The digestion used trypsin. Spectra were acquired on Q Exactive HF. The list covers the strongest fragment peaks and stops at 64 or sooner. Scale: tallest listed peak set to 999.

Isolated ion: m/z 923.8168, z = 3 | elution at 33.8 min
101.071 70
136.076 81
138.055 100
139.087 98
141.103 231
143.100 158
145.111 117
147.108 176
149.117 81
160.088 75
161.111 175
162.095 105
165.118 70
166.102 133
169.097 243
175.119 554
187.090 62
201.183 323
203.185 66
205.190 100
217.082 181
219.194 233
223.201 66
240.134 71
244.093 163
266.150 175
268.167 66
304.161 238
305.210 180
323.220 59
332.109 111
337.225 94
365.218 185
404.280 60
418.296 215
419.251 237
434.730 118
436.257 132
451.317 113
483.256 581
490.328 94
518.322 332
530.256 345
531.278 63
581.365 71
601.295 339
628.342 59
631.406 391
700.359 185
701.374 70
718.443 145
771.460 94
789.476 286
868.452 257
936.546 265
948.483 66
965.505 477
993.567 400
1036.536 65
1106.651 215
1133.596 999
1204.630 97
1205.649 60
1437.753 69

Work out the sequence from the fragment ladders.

The neutral mass is 2768.429 Da for the 3+ precursor at m/z 923.8168.

y ions in order from the C-terminus, measured from water plus a proton (19.018):
y1 175.119: +156.101 = R
y2 304.161: +129.042 = E
y4 530.256: +226.095 = a gap that may be E + P (this step gives no order)
y5 601.295: +71.039 = A
y6 700.359: +99.064 = V
y8 868.452: +168.093 = a gap that may be A + P (this step gives no order)
y9 965.505: +97.053 = P
y10 1036.536: +71.031 = A
y11 1133.596: +97.060 = P
y12 1204.630: +71.034 = A
Gap from the last y ion to MH+: 1564.81 = an unresolved gap

b-ion series, N-terminus onward, starting at 1.007 (a proton):
b1 419.251: +418.244 = N with the terminal +304.21
b2 518.322: +99.071 = V
b3 631.406: +113.084 = L/I
b4 718.443: +87.037 = S
b5 789.476: +71.033 = A
b6 936.546: +147.070 = F
b7 993.567: +57.021 = G
b8 1106.651: +113.084 = L/I
b ion 1437.753: +331.102 = an unresolved gap

From b 1437.753, y 1204.630 and the neutral mass: 128.06 = Q

Result: [iTRAQ8plex]-NVLSAFGL[331.102]QAPAP[168.093]VA[226.095]ER, incomplete where a mass is shown. L stands for leucine or isoleucine, which have the same mass.

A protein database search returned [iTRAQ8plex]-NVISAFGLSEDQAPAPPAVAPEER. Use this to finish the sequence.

331.102 = SED (calculated 331.102)
168.093 = PA (calculated 168.090)
226.095 = PE (calculated 226.095)
Peptide mass: 2768.429 Da (calculated).

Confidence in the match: 0.99
Fragment matches: 101.071 Q immonium; 141.103 internal-AP-CO; 169.097 internal-AP; 175.119 y1; 217.082 internal-SE; 240.134 internal-APA; 244.093 internal-DQ; 266.150 internal-PAP; 268.167 internal-PAV; 304.161 y2; 305.210 intact tag; 332.109 internal-SED; 365.218 internal-PPAV; 419.251 b1; 434.730 y8²⁺; 436.257 internal-PPAVA; 483.256 y9²⁺; 490.328 a2; 518.322 b2; 530.256 y4; 601.295 y5; 631.406 b3; 700.359 y6; 718.443 b4; 771.460 b5-H2O; 789.476 b5; 868.452 y8; 936.546 b6; 948.483 y9-NH3; 965.505 y9; 993.567 b7; 1036.536 y10; 1106.651 b8; 1133.596 y11; 1204.630 y12; 1437.753 b11